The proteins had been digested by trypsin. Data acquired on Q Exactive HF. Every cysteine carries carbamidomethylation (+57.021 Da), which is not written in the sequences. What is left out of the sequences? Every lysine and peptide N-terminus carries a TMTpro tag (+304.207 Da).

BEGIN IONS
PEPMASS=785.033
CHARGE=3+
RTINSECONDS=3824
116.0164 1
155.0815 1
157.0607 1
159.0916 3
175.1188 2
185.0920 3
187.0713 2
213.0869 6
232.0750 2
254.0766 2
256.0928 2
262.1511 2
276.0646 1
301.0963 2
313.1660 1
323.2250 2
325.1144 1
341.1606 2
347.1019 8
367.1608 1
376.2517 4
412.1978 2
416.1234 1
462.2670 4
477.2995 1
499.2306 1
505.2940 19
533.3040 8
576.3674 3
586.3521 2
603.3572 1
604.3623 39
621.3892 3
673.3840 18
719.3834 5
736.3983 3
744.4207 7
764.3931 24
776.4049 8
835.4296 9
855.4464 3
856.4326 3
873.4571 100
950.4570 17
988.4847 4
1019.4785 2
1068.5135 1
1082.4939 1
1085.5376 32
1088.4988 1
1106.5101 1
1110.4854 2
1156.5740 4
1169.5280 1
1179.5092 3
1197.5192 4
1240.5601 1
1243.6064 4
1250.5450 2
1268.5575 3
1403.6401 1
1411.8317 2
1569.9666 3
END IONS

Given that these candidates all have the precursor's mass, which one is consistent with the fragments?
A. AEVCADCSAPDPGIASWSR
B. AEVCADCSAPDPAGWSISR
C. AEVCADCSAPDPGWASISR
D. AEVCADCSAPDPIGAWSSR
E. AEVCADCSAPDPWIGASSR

C fits best.

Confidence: 0.99
Fragment ions:
- 155.0815: PG internal
- 159.0916: imm. W
- 175.1188: y1
- 185.0920: PD-CO internal
- 187.0713: AD internal
- 213.0869: PD internal
- 232.0750: CA internal
- 262.1511: y2
- 276.0646: DC internal
- 341.1606: PGW internal
- 347.1019: CAD internal
- 367.1608: PDPG internal
- 376.2517: b1
- 412.1978: PGWA internal
- 462.2670: y4
- 477.2995: a2
- 499.2306: PGWAS internal
- 505.2940: b2
- 533.3040: y5
- 576.3674: a3
- 586.3521: b3-H2O
- 604.3623: b3
- 719.3834: y6
- 736.3983: a4
- 764.3931: b4
- 776.4049: y7
- 835.4296: b5
- 855.4464: y8-H2O
- 856.4326: y8-NH3
- 873.4571: y8
- 950.4570: b6
- 988.4847: y9
- 1068.5135: y10-NH3
- 1082.4939: a7
- 1085.5376: y10
- 1110.4854: b7
- 1156.5740: y11
- 1169.5280: a8
- 1179.5092: b8-H2O
- 1197.5192: b8
- 1240.5601: a9
- 1243.6064: y12
- 1250.5450: b9-H2O
- 1268.5575: b9
- 1403.6401: y13